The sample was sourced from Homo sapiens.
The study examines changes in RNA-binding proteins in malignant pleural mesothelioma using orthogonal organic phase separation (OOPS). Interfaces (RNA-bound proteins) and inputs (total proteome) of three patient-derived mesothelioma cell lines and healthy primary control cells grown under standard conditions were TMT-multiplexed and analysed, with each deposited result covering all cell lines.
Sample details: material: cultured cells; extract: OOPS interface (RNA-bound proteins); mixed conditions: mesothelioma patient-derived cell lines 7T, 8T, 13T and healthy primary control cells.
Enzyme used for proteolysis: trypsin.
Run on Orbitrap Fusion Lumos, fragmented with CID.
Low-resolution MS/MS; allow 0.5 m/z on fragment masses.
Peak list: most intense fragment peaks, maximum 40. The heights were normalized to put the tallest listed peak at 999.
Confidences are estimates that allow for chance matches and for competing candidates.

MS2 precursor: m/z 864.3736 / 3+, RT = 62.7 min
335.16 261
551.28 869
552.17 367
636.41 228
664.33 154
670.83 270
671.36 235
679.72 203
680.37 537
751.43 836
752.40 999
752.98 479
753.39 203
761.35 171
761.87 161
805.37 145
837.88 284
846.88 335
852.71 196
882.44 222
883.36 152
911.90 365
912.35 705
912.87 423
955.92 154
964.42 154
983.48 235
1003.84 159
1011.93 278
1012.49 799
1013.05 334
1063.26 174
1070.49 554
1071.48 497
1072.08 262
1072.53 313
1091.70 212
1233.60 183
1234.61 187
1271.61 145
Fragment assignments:
752.40  b10-H2O++
551.28  y4+
751.43  y6+
1070.49  y9+
552.17  y4+ M+1
911.90  b13-H2O++
1011.93  b15-H2O++
670.83  b9-H2O++
335.16  y2+
983.48  y8+
636.41  b8++
882.44  y7+
679.72  b9++
1233.60  y10+
761.35  b10++
664.33  y5+
964.42  b14++
883.36  y7+ M+1
1271.61  b8+
Match: [TMTpro]-N[Deamidated]GQTNC[Carbamidomethyl]YQSYSTMSITDC[Carbamidomethyl]R
Confidence: 80%
Next best: [TMTpro]-NGQTN[Deamidated]C[Carbamidomethyl]YQSYSTMSITDC[Carbamidomethyl]R (prob. 10%)
Protein: Ribonuclease pancreatic (RNASE1, P61823) | Position in protein: 93-111 | Organism: Bos taurus